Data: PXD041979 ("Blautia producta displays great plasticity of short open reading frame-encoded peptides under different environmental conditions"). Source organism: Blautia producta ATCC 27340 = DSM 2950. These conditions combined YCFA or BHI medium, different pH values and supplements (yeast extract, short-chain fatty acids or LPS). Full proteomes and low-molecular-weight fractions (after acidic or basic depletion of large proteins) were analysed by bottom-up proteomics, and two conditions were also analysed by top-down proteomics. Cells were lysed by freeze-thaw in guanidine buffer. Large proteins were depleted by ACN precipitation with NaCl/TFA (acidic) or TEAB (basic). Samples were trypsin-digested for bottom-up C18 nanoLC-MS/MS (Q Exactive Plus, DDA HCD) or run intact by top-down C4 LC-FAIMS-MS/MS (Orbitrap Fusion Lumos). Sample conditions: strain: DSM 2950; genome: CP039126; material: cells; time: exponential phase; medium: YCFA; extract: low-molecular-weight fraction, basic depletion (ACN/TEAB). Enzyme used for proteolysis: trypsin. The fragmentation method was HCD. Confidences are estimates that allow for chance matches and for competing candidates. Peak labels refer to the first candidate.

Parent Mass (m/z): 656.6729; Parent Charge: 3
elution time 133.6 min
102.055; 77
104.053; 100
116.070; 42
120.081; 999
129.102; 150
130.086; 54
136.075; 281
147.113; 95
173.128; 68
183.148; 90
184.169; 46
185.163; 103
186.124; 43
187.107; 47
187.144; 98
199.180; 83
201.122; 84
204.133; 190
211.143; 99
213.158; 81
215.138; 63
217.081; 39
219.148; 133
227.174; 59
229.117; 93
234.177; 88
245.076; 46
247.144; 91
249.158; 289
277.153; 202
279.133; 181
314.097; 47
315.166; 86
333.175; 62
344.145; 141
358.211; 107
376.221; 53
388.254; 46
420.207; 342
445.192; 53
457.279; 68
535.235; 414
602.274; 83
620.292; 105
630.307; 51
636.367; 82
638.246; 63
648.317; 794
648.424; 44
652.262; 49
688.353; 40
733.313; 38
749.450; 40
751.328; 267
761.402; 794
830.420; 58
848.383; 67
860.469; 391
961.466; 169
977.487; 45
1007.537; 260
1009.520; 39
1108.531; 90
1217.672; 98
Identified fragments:
  147.11 y1+ +K
  204.13 y2+ +G
  333.18 y3+ +E
  420.21 y4+ +S
  535.24 y5+ +D
  648.32 y6+ +I
  761.40 y7+ +I
  860.47 y8+ +V
  1007.54 y9+ +F
  1217.67 y11+ +PL
  277.15 b2+ +LY
  376.22 b3+ +V
  620.29 b5+ +ED
  751.33 b6+ +M
  848.38 b7+ +P
  961.47 b8+ +L
  1108.53 b9+ +F
  129.10 y1-H2O+
  130.09 y1-NH3+
  186.12 y2-H2O+
  187.11 y2-NH3+
  315.17 y3-H2O+
  630.31 y6-H2O+
  358.21 b3-H2O+
  602.27 b5-H2O+
  733.31 b6-H2O+
  249.16 a2+
  183.15 int(PL-CO)
  185.16 int(VI-CO)
  199.18 int(II-CO)
  201.12 int(VE-CO)
  211.14 int(PL)
  213.16 int(VI)
  217.08 int(SE)
  219.15 int(FV-CO)
  227.17 int(II)
  229.12 int(VE)
  245.08 int(ED)
  247.14 int(FV)
  344.15 int(VED)
  445.19 int(IDSE)
  457.28 int(PLFV)
  102.06 imm. E
  104.05 imm. M
  120.08 imm. F
  136.08 imm. Y
Proposed sequence: LYVEDMPLFVIIDSEGK
Match confidence: high, 99%
Runners-up: none
PTMs: none
Calculated mass: 1966.9962 Da
Explained intensity: 88%
Source protein: Fe-S-containing hydro-lyase (GXM18_18345, A0ABX6JAV7)
Position in protein: 154-170
Residues the ladder does not order: L1-Y2, E4-D5